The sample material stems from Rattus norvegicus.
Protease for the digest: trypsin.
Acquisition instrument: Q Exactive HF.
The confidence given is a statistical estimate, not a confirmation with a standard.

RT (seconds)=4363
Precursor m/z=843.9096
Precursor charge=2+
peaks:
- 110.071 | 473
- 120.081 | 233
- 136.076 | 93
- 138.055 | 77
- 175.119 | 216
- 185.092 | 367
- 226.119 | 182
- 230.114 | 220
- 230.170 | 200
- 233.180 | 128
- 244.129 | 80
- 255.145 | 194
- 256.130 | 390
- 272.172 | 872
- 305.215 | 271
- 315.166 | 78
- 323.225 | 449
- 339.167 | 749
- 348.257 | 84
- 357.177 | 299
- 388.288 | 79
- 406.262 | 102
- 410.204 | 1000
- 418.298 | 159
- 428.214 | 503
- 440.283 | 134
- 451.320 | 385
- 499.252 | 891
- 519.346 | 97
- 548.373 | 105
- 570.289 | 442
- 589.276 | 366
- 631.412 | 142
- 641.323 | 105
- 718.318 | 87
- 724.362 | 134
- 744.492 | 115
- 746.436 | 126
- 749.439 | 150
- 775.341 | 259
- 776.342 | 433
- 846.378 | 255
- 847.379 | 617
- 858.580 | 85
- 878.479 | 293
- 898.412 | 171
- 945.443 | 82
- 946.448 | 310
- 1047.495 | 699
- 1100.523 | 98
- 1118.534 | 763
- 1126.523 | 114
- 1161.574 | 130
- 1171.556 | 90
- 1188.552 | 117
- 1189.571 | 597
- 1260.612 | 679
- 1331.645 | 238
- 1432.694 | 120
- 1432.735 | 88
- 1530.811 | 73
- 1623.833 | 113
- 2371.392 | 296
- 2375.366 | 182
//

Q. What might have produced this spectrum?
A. (+42.01)-AAATAAAATVAGEGMEPR - 99%

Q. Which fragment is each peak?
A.
- 175.119: y1
- 272.172: y2
- 589.276: y5
- 718.318: y6
- 775.341: y7
- 846.378: y8
- 945.443: y9
- 185.092: b2
- 256.130: b3
- 357.177: b4
- 428.214: b5
- 499.252: b6
- 570.289: b7
- 641.323: b8
- 255.145: y2-NH3
- 339.167: b4-H2O
- 410.204: b5-H2O
- 724.362: b9-H2O
- 226.119: internal AAT-H2O
- 244.129: internal AAT
- 315.166: internal AATA

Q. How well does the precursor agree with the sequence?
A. The deviation from the calculated m/z of 843.9094 is +0.2 ppm.

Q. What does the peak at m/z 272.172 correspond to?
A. Assignment for m/z 272.172: y2, i.e. the last 2 residues (PR), charge 1+.

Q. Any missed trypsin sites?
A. Zero.

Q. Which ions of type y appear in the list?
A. y1, y2, y5, y6, y7, y8 and y9.